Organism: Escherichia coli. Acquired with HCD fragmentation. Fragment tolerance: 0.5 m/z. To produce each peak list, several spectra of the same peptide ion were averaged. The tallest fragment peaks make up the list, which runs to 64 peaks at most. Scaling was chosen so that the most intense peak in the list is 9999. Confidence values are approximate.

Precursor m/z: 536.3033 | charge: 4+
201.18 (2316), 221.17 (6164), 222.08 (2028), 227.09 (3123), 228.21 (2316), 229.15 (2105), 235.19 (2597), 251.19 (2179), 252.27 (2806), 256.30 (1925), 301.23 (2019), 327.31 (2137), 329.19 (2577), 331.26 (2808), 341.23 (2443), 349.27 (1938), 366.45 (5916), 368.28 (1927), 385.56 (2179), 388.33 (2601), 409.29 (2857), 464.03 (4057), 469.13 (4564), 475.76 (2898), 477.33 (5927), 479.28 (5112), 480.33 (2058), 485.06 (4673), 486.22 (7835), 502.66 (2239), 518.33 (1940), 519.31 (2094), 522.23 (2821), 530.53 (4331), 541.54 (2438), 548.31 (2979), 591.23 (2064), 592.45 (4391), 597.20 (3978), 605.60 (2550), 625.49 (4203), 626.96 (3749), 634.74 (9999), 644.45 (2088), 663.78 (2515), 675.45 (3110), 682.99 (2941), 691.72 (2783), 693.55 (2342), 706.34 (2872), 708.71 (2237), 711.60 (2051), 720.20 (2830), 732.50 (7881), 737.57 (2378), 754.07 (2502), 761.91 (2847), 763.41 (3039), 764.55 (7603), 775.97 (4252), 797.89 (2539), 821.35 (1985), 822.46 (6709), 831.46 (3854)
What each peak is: 479.28 y_4; 592.45 y_5; 235.19 b_2; 349.27 b_3; 477.33 b_4; 548.31 b_5; 831.46 b_8; 485.06 b_9 2+; 541.54 b_10 2+; 634.74 b_12 2+; 682.99 b_13 2+; 775.97 b_14 2+; 331.26 b_6 2+ or b_3-H2O; 475.76 b_9-H2O 2+ or y_12 3+; 480.33 y_4 iso1
Peptide matches:
- HPNQALGLHLEGPWLNL[+6.0201]VK	99%
Mods: a heavy SILAC label on L17 | Explained intensity: 27% | Backbone bonds with an ion: 11 of 18 | Protein match: N-acetylglucosamine-6-phosphate deacetylase (nagA, P0AF18) | Residues the ladder does not order: H1-P2, L6-L8, E11-G12, N16-K19